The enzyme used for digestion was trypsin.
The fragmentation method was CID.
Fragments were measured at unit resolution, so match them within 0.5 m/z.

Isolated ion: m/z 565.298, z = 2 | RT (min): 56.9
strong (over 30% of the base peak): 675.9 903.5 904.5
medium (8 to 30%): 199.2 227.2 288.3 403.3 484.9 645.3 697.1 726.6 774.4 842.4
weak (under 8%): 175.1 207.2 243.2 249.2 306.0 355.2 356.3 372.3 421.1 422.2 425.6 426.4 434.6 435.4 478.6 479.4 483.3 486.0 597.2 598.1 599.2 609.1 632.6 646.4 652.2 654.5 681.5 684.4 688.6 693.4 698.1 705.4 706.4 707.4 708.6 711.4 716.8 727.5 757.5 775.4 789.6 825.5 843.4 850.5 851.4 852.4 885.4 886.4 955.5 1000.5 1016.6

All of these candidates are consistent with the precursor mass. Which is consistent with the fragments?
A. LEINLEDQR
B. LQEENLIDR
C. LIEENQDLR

The answer is C. Matching the b and y ions to the spectrum gives 6 for A, 5 for B and 14 for C.

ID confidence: very high
Peak identities: y7 (903.5), y7 13C (904.5), y6 (774.4), y2 (288.3), y5 (645.3), a2 (199.2), b2 (227.2), b7 (842.4), y3 (403.3), y6 13C (775.4), y5 13C (646.4), b6 (727.5), b3 (356.3), y7-H2O (885.4), b7 13C (843.4), y1 (175.1), y8 (1016.6), b7-NH3 (825.5), y6-NH3 (757.5), b8 (955.5)